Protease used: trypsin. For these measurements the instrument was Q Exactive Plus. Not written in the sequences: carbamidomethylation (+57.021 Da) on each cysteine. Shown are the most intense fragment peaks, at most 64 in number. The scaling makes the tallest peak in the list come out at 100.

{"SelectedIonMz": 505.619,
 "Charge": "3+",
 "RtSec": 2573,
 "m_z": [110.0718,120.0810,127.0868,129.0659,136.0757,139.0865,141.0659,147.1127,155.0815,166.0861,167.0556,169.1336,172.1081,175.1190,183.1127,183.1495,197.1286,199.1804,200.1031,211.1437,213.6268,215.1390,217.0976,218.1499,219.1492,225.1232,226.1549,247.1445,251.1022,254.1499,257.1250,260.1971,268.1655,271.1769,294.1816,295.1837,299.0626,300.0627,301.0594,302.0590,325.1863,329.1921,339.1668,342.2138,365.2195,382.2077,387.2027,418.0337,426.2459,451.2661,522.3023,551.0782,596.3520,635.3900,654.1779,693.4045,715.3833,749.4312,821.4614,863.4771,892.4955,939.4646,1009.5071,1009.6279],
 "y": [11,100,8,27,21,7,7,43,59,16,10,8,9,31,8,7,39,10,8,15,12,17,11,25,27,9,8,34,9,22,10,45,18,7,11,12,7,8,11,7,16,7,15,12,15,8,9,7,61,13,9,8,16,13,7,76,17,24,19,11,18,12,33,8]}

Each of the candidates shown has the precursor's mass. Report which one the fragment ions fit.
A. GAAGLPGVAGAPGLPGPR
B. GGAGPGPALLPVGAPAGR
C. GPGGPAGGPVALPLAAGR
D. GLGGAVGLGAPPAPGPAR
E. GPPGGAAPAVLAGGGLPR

(A)
b and y ions matched to peaks: 11 for A, 1 for B, 2 for C, 2 for D and 2 for E.

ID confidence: secure
Assignments:
693.4045 y7
426.2459 y4
175.1190 y1
129.0659 b2
254.1499 internal PGV
821.4614 y9
268.1655 internal GLP
892.4955 y10
325.1863 internal GLPG
596.3520 y6
365.2195 internal PGLP
213.6268 y4^2
257.1250 b4
172.1081 a3
522.3023 y5-NH3
200.1031 b3
382.2077 internal PGVAG
329.1921 y3